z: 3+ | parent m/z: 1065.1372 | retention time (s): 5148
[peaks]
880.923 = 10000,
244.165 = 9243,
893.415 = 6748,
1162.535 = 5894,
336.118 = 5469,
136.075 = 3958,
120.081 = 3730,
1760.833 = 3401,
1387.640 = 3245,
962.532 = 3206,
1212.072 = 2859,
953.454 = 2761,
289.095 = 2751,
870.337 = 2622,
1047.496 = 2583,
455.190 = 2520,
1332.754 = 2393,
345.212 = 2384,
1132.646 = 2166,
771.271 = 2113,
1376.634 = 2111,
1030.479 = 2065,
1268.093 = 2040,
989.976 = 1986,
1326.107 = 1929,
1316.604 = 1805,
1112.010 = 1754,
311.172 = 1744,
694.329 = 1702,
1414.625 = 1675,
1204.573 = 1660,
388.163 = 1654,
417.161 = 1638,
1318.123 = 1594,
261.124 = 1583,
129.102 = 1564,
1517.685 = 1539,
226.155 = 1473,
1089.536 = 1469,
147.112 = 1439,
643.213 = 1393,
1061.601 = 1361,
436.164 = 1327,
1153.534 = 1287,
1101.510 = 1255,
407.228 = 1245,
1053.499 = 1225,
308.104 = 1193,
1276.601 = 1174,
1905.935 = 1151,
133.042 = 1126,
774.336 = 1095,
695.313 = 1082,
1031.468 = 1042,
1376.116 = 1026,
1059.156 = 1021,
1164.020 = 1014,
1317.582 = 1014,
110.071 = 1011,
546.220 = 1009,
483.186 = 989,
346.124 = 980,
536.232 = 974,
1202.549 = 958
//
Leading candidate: YGDFC[Carbamidomethyl]QVTEDAFPYIANTAHPTGC[Carbamidomethyl]AYPK
Certainty: very strong, 99%
Mods: carbamidomethylation on C5 and carbamidomethylation on C24; Chemical formula: C143H201N35O45S2; Monoisotopic mass: 3192.3957 Da; Cleavages seen: 19 of 27; Protein match: Phospholipase A1 (AXG93_223s1230, A0A176W5H7); Location: 192-219; Taxon: Marchantia polymorpha; Measured neutral mass: 3192.390 Da; Residues whose order the peaks leave open: Y1-D3, A11-F12, P13-I15, P21-T22, G23-A25
Matched peaks: imm H (110.071) | imm F (120.081) | y1-H2O (129.102) | imm C(cam) (133.042) | imm Y (136.075) | y1 (147.112) | y2-H2O (226.155) | y2 (244.165) | internal PY (261.124) | internal C[Carbamidomethyl]Q (289.095) | internal FC[Carbamidomethyl] (308.104) | b3 (336.118) | internal TED (346.124) | internal C[Carbamidomethyl]QV (388.163) | y3 (407.228) | internal TEDA (417.161) | internal FC[Carbamidomethyl]Q (436.164) | a4 (455.190) | b4 (483.186) | b5 (643.213) | y13^2 (694.329) | y6 (695.313) | b6 (771.271) | b7 (870.337) | y16^2 (880.923) | y8 (893.415) | y18^2 (989.976) | y9 (1030.479) | y19^2 (1047.496) | y10 (1101.510) | y20^2 (1112.010) | y21-H2O^2 (1153.534) | y21^2 (1162.535) | y11 (1202.549) | y22^2 (1212.072) | y12 (1316.604) | y13 (1387.640) | y16 (1760.833)

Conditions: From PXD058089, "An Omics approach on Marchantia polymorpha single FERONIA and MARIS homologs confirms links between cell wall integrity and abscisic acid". The sample is from Marchantia polymorpha. Experimental condition: run type: fraction series; material: thallus with rhizoids; pooled conditions: Tak-1, Tak-2, Mpfer-1, Mpmri-1; extract: strong cation exchange fractionation; fraction: SCX fraction 7. Protease: trypsin. Instrument: Q Exactive Plus (fragmentation by HCD).